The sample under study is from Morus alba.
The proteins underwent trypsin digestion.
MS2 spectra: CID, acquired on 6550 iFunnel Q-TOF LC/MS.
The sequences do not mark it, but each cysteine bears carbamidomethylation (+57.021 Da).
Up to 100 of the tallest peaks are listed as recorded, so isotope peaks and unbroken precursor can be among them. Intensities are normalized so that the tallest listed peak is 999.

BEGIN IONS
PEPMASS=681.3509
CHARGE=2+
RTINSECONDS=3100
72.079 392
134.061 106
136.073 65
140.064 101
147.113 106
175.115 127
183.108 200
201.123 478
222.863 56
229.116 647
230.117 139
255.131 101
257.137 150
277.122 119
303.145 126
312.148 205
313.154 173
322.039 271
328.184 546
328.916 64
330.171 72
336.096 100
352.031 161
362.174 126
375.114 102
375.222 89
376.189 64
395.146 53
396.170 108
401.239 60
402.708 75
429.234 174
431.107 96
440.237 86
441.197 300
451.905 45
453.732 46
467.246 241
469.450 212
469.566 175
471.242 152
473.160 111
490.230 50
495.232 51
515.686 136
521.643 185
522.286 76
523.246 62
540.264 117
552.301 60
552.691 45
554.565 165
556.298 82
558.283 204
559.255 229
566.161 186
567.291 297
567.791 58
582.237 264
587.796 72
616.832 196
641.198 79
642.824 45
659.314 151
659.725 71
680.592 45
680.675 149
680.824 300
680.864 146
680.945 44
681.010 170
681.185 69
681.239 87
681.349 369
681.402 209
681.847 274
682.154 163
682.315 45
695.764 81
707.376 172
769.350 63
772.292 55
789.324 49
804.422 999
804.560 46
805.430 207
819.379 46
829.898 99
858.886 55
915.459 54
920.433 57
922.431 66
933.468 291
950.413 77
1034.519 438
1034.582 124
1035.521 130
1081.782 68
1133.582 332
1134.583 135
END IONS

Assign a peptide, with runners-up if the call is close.
VEVTEPANFEVK
How sure: confident

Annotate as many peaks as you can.
72.079 [Imm-V], 147.113 [y1], 201.123 [a2], 229.116 [b2], 230.117 [b2 isotope], 328.184 [b3], 375.222 [y3], 376.189 [int FEV], 401.239 [a4], 402.708 [y7++], 429.234 [b4], 467.246 [y8++], 490.230 [int NFEV], 522.286 [y4], 540.264 [b5-H2O], 558.283 [b5], 567.291 [y10++], 567.791 [y10++ isotope], 681.349 [precursor++], 681.847 [precursor++ isotope], 707.376 [y6], 804.422 [y7], 805.430 [y7 isotope], 915.459 [y8-H2O], 933.468 [y8], 1034.519 [y9], 1035.521 [y9 isotope], 1133.582 [y10], 1134.583 [y10 isotope]

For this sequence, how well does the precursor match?
A theoretical m/z of 681.3510 puts the error at -0.1 ppm.

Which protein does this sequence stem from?
Single-stranded DNA binding protein Ssb-like OB fold domain-containing protein (L484_001332, W9RPM9, Morus notabilis), residues 123 to 134.

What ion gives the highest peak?
At m/z 804.422: y7, corresponding to the last 7 residues (PANFEVK), charge 1+.